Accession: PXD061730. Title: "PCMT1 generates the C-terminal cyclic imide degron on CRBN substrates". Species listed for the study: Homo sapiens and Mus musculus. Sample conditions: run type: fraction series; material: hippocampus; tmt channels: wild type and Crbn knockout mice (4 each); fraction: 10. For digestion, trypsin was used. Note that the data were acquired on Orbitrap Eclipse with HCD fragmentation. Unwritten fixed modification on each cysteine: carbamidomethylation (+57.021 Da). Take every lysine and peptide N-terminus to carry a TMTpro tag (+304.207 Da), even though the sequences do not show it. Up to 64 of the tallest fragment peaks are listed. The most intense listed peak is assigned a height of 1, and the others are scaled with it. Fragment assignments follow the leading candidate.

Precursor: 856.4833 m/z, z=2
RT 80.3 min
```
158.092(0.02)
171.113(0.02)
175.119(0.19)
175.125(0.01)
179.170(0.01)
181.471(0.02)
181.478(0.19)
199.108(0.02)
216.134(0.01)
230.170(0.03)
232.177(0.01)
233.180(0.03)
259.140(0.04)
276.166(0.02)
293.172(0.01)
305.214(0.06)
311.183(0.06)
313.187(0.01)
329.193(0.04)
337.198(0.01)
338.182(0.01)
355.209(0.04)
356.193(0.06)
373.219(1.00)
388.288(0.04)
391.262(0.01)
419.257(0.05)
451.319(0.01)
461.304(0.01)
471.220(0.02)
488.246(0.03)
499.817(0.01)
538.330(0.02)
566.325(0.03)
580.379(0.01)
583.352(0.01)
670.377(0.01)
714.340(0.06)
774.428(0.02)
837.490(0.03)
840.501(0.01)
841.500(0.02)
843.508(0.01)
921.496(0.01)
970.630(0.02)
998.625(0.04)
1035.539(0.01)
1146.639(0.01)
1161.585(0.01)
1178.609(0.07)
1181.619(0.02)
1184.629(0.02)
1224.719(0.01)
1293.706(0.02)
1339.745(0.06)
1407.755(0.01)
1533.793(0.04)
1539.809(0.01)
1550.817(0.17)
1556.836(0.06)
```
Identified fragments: y1 +R = 175.119, y2 +T = 276.166, y3 +P = 373.219, y4 +D = 488.246, y6 +PE = 714.340, y7 +K = 1146.639, y8 +F = 1293.706, b1 +N = 419.257, b2 +F = 566.325, b3 +K = 998.625, b5 +PE = 1224.719, b6 +D = 1339.745, b6++ = 670.377, y1-NH3 = 158.092, y2-NH3 = 259.140, y3-H2O = 355.209, y3-NH3 = 356.193, y4-NH3 = 471.220, a1 = 391.262, a2 = 538.330, a3 = 970.630, int(PT-CO) = 171.113, int(PT) = 199.108, int(FK) = 580.379, int(KPED) = 774.428, intact tag = 305.214
Interpretation: NFKPEDPTR - 0.99
Molecular formula: C64[13C]14H124N16[15N]4O22; Calculated monoisotopic mass: 1710.9550 Da; Cleavages seen: 7 of 8; Order taken from the database: P4-E5